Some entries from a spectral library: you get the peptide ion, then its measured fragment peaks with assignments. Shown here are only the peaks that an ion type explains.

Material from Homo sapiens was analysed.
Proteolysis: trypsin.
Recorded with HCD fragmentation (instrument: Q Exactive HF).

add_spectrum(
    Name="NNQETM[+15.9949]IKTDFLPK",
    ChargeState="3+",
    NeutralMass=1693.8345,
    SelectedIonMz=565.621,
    MZ=[120.082,129.103,130.087,147.113,212.068,226.156,229.094,244.167,340.125,357.251,364.152,504.320,605.333,720.398,848.489],
    i=[0.44,0.67,0.16,0.29,0.20,0.27,0.10,1.00,0.08,0.07,0.08,0.15,0.29,0.15,0.11],
    label=["Imm-F","y(1)-H2O+","y(1)-NH3+","y(1)+","b(2)-NH3+","y(2)-H2O+","b(2)+","y(2)+","b(3)-NH3+","y(3)+","int. TDF","y(4)+","y(10)++","y(6)+","y(7)+"]
)
Confidence in the match: secure